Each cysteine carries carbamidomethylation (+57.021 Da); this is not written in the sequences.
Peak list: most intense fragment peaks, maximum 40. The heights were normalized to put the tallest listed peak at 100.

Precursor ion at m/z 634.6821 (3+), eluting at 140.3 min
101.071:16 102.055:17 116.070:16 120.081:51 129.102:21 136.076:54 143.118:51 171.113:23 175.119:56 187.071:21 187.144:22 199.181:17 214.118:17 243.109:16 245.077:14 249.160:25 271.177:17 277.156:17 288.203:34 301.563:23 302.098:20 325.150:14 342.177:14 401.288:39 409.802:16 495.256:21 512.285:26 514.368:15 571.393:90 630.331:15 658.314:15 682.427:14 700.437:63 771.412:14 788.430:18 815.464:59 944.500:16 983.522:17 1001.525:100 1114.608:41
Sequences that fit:
* GIQNVYILGEDEGLILR (almost certain)
Mods: none
Cleavages seen: 12 of 16
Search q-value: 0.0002
Neutral mass: 1901.024 Da
Peak annotations:
1001.525  y_9
571.393  y_5
700.437  y_6
815.464  y_7
175.119  y_1
136.076  imm Y
143.118  a_2
1114.608  y_10
401.288  y_3
288.203  y_2
512.285  b_5
249.160  YI-CO internal
171.113  b_2
187.071  GE internal
495.256  b_5-NH3
302.098  GED internal
788.430  b_7
214.118  NV internal
983.522  y_9-H2O
271.177  a_3
277.156  YI internal
102.055  imm E
243.109  QN internal
101.071  imm Q
944.500  y_8
658.314  b_6-NH3
514.368  y_4
245.077  ED internal
342.177  QNV internal
682.427  y_6-H2O

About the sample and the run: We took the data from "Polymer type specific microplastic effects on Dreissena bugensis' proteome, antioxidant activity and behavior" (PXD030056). Organism of origin: Dreissena rostriformis bugensis. Proteins were proteolysed with trypsin. Instrument = Q Exactive HF-X.